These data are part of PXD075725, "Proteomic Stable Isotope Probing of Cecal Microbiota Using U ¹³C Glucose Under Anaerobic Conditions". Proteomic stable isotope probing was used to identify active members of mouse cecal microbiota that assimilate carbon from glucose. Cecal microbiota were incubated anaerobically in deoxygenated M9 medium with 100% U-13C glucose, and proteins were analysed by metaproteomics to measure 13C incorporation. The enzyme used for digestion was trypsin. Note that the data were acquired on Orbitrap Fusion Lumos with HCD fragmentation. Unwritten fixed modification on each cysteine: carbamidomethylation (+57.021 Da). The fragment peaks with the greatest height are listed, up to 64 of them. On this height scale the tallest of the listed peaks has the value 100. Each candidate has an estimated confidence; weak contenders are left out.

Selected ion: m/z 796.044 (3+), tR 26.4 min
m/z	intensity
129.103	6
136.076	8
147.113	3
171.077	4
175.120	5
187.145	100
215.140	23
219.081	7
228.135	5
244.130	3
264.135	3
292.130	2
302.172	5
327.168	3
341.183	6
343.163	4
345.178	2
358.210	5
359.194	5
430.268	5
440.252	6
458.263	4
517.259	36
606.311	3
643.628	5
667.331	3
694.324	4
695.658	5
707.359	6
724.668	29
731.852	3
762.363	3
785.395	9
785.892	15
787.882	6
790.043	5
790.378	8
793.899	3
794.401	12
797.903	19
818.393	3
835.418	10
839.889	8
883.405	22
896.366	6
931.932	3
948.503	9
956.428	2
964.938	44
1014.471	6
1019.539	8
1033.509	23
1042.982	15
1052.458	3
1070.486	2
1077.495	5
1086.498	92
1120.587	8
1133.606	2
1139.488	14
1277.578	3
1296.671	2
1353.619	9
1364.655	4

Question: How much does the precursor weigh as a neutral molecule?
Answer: Applying (m/z − 1.00728) × 3 yields 2385.110 Da.

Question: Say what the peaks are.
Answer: 136.076 imm Y | 175.120 y1 | 187.145 a2 | 215.140 b2 | 244.130 internal SGV | 302.172 b3 | 341.183 b4-H2O | 359.194 b4 | 430.268 a5 | 440.252 b5-H2O | 458.263 b5 | 517.259 y8^2 | 667.331 y11^2 | 695.658 y18^3 | 724.668 y19^3 | 731.852 y12^2 | 762.363 y20^3 | 790.043 precursor-H2O^3 | 790.378 precursor-H2O^3 isotope | 839.889 y14^2 | 883.405 y15^2 | 956.428 y16-NH3^2 | 964.938 y16^2 | 1014.471 y17^2 | 1033.509 y8 | 1042.982 y18^2 | 1077.495 y19-H2O^2 | 1086.498 y19^2 | 1353.619 b13

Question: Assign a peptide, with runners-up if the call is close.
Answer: TISGVYSSEEKGDPEFEEARR
Certainty: 0.99
Likely also present: LNDETAIQTTADATK (2+, m/z 796.39): 147.113 y1 | 228.135 b2 | 343.163 b3 | 606.311 y6 | 707.359 y7 | 835.418 y8 | 948.503 y9 | 1019.539 y10 | 1120.587 y11 | 1364.655 y13